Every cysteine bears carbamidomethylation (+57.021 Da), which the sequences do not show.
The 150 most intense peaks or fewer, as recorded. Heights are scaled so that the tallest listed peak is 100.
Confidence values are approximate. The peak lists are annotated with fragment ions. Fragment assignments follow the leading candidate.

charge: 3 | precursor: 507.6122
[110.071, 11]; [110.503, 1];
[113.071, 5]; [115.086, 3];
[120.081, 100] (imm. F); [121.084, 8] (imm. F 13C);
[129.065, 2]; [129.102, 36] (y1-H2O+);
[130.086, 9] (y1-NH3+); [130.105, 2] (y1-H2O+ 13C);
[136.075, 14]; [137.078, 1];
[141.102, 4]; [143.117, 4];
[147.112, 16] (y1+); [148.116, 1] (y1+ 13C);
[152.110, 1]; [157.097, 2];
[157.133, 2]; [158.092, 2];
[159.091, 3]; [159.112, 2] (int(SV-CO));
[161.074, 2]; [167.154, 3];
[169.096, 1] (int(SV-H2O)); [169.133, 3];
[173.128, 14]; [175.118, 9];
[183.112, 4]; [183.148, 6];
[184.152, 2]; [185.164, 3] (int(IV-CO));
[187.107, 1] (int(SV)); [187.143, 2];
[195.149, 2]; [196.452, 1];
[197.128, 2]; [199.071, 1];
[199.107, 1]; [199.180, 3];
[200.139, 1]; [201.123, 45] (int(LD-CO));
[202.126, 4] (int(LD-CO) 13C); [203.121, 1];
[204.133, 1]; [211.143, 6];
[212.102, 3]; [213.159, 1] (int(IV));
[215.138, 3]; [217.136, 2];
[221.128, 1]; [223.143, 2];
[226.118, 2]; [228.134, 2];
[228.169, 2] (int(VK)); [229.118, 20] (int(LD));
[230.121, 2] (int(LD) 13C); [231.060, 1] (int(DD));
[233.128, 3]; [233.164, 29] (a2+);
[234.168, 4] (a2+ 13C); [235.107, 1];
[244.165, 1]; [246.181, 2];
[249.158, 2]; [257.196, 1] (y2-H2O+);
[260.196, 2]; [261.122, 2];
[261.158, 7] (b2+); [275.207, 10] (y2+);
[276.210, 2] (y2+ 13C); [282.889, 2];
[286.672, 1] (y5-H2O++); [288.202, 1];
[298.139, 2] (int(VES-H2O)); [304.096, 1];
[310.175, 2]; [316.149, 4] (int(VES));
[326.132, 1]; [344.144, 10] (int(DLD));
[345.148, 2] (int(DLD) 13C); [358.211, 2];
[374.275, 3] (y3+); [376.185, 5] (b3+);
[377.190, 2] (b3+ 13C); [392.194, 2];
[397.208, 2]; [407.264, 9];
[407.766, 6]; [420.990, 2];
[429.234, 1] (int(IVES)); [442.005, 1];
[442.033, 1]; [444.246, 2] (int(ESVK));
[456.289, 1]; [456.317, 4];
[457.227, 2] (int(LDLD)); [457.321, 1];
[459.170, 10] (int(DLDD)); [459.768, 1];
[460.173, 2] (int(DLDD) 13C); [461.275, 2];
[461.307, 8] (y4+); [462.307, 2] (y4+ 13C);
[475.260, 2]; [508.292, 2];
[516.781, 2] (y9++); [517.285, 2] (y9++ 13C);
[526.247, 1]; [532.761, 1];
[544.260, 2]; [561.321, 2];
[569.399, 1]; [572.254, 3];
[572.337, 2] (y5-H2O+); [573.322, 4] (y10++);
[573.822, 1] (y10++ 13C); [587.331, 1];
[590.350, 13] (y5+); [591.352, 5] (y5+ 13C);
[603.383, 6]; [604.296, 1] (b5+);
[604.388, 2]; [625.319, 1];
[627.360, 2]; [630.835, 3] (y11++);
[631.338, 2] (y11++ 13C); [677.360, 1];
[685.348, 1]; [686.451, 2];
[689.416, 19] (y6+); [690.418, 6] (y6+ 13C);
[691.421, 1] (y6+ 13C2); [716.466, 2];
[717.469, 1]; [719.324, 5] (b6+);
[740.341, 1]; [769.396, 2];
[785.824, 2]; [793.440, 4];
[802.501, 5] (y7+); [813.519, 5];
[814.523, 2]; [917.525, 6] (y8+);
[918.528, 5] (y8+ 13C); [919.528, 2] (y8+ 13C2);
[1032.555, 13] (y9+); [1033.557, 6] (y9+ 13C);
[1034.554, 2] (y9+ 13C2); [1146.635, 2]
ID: FLDLDDIVESVKK 0.99
Chemical formula: C69H113N15O23
Theoretical neutral mass: 1519.8134 Da
Mass error: +0.9 ppm
Explained intensity: 66%
Backbone bonds with an ion: 11 of 12
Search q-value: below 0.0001
Protein match: Keratin, type II cytoskeletal 8 (LOC115577207, A0A671WU88)
Measured neutral mass: 1519.815 Da

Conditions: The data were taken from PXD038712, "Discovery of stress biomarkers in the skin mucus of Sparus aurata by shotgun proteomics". organism=Sparus aurata. Sample conditions: material: skin mucus; treatment: hypoxia. Digestion: trypsin. Instrument = Q Exactive.